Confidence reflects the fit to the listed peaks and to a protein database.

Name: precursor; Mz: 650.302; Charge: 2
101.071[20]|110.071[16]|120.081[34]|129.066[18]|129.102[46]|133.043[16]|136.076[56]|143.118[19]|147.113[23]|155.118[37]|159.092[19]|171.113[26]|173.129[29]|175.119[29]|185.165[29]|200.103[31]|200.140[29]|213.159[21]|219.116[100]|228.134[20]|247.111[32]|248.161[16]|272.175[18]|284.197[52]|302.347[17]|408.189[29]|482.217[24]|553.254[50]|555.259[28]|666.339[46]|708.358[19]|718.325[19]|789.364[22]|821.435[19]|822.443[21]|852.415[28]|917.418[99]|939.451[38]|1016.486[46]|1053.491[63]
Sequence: M[Oxidation]VNSWLAFC[Carbamidomethyl]R 0.99
Mods: oxidation on M1 and carbamidomethylation on C9; Matched intensity: 37%; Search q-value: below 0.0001; Taxon: Giardia duodenalis; Measured neutral mass: 1298.589 Da
Fragment ions:
101.071[20] = ?|110.071[16] = ?|120.081[34] = imm. F|129.066[18] = ?|129.102[46] = ?|133.043[16] = imm. C(cam)|136.076[56] = ?|143.118[19] = ?|147.113[23] = ?|155.118[37] = ?|159.092[19] = imm. W|171.113[26] = ?|173.129[29] = ?|175.119[29] = y1|185.165[29] = ?|200.103[31] = ?|200.140[29] = ?|213.159[21] = ?|219.116[100] = a2|228.134[20] = ?|247.111[32] = b2|248.161[16] = ?|272.175[18] = ?|284.197[52] = ?|302.347[17] = ?|408.189[29] = ?|482.217[24] = y3|553.254[50] = y4|555.259[28] = ?|666.339[46] = y5|708.358[19] = ?|718.325[19] = ?|789.364[22] = ?|821.435[19] = ?|822.443[21] = ?|852.415[28] = y6|917.418[99] = ?|939.451[38] = y7|1016.486[46] = ?|1053.491[63] = y8
Probably mixed in: LGIVGAAYFC[Carbamidomethyl]TK (2+), giving 147.11 is y1 | 171.11 is b2 | 248.16 is y2 | 284.20 is b3 | 408.19 is y3 | 555.26 is y4 | 718.33 is y5 | 789.36 is y6 | 917.42 is y8 | 1016.49 is y9

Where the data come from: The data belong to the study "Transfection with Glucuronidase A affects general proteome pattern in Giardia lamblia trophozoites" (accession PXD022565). The sample originates from Giardia duodenalis assemblage B. Sample details: strain: WBC6; material: trophozoites; genotype: wild type (untransfected); medium: modified TYI-S-33. Proteins were cut into peptides with trypsin. Fragmentation: HCD; instrument: Q Exactive HF.